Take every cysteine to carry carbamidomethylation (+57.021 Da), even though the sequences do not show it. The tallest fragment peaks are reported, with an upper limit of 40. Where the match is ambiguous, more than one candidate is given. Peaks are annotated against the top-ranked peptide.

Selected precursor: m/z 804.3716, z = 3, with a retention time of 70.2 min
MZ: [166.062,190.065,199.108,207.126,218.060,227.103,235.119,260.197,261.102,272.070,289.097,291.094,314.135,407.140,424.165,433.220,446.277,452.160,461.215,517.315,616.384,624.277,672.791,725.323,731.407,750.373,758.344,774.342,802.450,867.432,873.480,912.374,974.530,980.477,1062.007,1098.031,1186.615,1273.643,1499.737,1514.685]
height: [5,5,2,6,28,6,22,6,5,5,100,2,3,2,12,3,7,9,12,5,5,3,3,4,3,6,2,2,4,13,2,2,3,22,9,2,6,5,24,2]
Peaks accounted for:
mz,ion
260.20,y2
446.28,y3
517.32,y4
616.38,y5
731.41,y6
802.45,y7
873.48,y8
974.53,y9
1186.62,y11
1273.64,y12
1499.74,y14
750.37,y14(2+)
867.43,y16(2+)
980.48,y18(2+)
1062.01,y19(2+)
218.06,b2
289.10,b3
452.16,b4
912.37,b8
190.07,a2
261.10,a3
424.17,a4
199.11,internal-PE-28
207.13,internal-PH-28
227.10,internal-PE
235.12,internal-PH
314.14,internal-PES
461.22,internal-PEPH
Possible identities:
  CGAYPEPHPESPDTAADVAWLK - high
Modifications: only the fixed ones; Calculated monoisotopic mass: 2410.0900 Da; Share of listed intensity explained: 90%; Cleavages seen: 15 of 21; Taxon: Paracoccus denitrificans; Order taken from the database: C1-G2, P5-E6, P7-H8, P9-E10, P12-D13, L21-K22

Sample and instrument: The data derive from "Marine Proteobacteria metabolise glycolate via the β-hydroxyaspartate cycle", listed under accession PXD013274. Organism(s): Paracoccus denitrificans PD1222. The sample: strain: PD1222; material: cells; time: mid-exponential phase; extract: SDS lysate, tryptic peptides (SP3). The peptides come from proteins digested with trypsin. The instrument in this experiment was Q Exactive.